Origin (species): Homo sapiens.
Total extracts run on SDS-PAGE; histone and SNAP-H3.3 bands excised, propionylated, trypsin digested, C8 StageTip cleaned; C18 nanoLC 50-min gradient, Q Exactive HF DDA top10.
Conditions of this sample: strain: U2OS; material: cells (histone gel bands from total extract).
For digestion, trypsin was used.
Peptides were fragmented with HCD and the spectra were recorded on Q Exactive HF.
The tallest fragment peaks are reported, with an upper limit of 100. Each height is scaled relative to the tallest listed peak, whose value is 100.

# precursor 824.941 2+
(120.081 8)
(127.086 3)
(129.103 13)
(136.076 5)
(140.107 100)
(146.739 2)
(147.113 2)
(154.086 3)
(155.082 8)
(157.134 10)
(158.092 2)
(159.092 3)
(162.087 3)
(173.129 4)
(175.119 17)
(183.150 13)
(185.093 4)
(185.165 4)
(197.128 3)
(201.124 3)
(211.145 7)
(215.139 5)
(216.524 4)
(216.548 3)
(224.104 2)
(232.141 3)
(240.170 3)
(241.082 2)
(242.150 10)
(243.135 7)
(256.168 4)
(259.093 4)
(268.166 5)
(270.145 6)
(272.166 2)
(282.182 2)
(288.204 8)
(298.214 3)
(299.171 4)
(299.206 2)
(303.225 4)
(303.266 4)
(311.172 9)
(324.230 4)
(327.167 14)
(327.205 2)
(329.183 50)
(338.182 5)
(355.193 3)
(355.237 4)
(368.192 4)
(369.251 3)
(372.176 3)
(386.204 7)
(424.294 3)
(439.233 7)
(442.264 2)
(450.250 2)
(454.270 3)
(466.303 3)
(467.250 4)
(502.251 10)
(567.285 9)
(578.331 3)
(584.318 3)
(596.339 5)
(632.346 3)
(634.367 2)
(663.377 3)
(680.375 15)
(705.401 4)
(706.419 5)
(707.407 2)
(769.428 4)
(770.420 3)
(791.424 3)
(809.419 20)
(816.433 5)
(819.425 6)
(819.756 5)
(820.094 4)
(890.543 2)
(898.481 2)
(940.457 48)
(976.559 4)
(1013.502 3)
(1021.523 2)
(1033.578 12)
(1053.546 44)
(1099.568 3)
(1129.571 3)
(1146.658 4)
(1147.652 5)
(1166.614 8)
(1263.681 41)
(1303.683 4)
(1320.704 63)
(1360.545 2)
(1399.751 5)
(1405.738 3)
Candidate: SGK[Propionyl]GPILMELQTYR 90%
Mods: propionylation on K3
Chemical formula: C73H121N19O22S
Backbone bonds with an ion: 11 of 13
Observed mass: 1647.867 Da
Ions assigned:
internal-GP-CO: 127.086
immonium Y: 136.076
internal-GP: 155.082
y1-NH3: 158.092
y1: 175.119
internal-PI-CO: 183.150
internal-PI: 211.145
internal-EL-CO: 215.139
internal-GK[Propionyl]: 242.150
internal-EL: 243.135
internal-GPI: 268.166
internal-GK[Propionyl]G: 299.171
b3-H2O: 311.172
internal-PIL: 324.230
b3: 329.183
y2: 338.182
b4-H2O: 368.192
b4: 386.204
y3: 439.233
y4: 567.285
b6-H2O: 578.331
b6: 596.339
y10++: 632.346
y5: 680.375
y6: 809.419
precursor-NH3++: 816.433
y7: 940.457
y8: 1053.546
y9: 1166.614
y10: 1263.681
y11-NH3: 1303.683
y11: 1320.704